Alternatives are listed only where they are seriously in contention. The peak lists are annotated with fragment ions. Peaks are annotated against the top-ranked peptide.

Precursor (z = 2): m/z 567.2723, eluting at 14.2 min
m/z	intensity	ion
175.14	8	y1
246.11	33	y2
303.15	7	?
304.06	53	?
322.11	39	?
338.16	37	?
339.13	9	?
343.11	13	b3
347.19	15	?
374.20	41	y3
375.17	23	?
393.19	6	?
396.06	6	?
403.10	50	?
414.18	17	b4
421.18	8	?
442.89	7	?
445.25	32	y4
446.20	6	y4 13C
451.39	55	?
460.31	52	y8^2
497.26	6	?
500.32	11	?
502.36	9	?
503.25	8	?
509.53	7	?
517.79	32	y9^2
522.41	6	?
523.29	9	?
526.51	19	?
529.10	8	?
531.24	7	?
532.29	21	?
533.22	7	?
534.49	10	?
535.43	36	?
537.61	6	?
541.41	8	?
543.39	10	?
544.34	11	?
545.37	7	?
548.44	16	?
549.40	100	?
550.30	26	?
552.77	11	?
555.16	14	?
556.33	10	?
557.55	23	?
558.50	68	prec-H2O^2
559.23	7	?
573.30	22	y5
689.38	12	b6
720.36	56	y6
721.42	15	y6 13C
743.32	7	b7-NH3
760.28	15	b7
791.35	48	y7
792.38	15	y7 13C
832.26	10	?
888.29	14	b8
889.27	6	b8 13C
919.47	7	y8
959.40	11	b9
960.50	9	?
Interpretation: VDQAM[Oxidation]QAQAR, probability 0.99
Modified residues: oxidation on M5 | Molecular formula: C44H76N16O17S | Calculated mass: 1132.5295 Da | Precursor error: +0.5 ppm | Bond coverage: 9 of 9 | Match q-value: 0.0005 | Measured neutral mass: 1132.530 Da | Residues the ladder does not order: none

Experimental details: Protease used: trypsin. The spectra come from LTQ Orbitrap Velos, and fragmentation was by CID. MS2 resolution: low (0.5 m/z tolerance).